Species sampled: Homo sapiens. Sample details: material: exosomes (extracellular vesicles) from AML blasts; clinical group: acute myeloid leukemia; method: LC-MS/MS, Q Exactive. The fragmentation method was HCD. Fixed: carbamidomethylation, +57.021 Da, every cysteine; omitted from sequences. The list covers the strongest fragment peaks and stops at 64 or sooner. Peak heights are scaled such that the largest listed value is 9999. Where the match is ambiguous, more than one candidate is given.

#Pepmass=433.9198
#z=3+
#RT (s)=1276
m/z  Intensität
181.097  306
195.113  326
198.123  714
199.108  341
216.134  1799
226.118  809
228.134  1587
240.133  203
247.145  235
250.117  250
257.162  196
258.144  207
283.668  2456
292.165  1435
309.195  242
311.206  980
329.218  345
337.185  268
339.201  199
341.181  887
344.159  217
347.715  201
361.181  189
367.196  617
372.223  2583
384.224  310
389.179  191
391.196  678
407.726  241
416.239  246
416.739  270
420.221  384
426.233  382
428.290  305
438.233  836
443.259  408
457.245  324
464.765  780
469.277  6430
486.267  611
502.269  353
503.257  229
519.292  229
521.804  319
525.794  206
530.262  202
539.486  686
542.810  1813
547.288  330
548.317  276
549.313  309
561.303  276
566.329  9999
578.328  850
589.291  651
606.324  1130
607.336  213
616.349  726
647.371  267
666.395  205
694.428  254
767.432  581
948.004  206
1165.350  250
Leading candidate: SKLNYKPPPQK (very strong)
Elemental formula: C60H98N16O16; Cleavages seen: 7 of 10; Taxon: Homo sapiens; Stretches of unproven order: S1-K2, P9-K11
Labelled peaks:
internal-PP	195.113
b2-H2O	198.123
b2-NH3	199.108
b2	216.134
internal-PQ	226.118
internal-LN	228.134
y2-H2O	257.162
y2-NH3	258.144
y5(2+)	283.668
internal-YK	292.165
b3-H2O	311.206
b3	329.218
y6-NH3(2+)	339.201
y6(2+)	347.715
y3	372.223
internal-LNY	391.196
b7-NH3(2+)	407.726
b7(2+)	416.239
internal-PPPQ	420.221
b4-NH3	426.233
b4	443.259
b8(2+)	464.765
y4	469.277
y8(2+)	486.267
internal-NYKP	503.257
internal-KLNY	519.292
y9(2+)	542.810
y5	566.329
a5	578.328
b5-NH3	589.291
b5	606.324
y6	694.428